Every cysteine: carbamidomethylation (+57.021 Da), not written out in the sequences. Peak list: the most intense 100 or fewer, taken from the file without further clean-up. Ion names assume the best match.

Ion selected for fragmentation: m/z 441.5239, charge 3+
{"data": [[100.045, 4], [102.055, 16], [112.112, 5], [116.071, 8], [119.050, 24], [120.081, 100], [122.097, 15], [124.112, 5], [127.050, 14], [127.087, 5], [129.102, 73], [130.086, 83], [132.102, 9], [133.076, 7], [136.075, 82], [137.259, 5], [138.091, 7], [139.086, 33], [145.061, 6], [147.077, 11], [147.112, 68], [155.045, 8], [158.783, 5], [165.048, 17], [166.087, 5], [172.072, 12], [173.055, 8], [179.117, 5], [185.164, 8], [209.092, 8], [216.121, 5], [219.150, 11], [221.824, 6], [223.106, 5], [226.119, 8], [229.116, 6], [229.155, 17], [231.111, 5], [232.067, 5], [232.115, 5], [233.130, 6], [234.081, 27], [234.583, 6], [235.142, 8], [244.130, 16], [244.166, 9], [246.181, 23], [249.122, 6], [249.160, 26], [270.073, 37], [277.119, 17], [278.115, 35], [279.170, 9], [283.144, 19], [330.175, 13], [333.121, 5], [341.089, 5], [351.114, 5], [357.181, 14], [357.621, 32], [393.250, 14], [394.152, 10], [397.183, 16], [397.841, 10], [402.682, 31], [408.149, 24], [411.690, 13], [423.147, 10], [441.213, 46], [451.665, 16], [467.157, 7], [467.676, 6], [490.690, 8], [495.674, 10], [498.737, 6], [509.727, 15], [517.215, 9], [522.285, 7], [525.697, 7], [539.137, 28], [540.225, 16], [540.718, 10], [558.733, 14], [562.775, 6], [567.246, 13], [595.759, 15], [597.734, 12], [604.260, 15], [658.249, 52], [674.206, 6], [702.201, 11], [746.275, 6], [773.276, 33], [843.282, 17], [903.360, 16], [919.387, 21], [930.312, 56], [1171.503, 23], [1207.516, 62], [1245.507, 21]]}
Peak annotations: 102.06 [E immonium], 120.08 [F immonium], 129.10 [y1-18], 130.09 [y1-17], 136.08 [Y immonium], 145.06 [a2], 147.11 [y1], 155.05 [b2-18], 172.07 [int GN], 173.06 [b2], 229.12 [int VE], 229.16 [y2-17], 246.18 [y2], 249.12 [int EF-28], 270.07 [b3-17], 277.12 [int EF], 393.25 [y3], 509.73 [y8-18^2+], 522.29 [y4], 539.14 [b5], 567.25 [y9-17^2+], 595.76 [y10-17^2+], 604.26 [y10^2+], 674.21 [a6], 702.20 [b6], 919.39 [y7-18], 930.31 [b8], 1207.52 [y10]
Top candidate: DGNVDYVEFVK, carrying a calcium ion in place of two protons (+37.947 Da) at an undetermined site
Match probability: 90%
Source protein: Mlc1 protein (DASC09_010830, A0AAV5QG77); Location: 127-137; Observed mass: 1321.550 Da

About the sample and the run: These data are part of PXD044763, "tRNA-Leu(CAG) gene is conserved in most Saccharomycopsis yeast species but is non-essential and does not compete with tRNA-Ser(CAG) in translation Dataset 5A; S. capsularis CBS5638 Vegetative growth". Source organism: Saccharomycopsis capsularis. Conditions of this sample: strain: CBS5638; material: cells; time: 3 days (vegetative growth); medium: YPD agar. Proteolytic enzyme: trypsin. Spectra from Q Exactive. Fragment peaks have been charge-reduced to 1+ wherever their charge could be determined.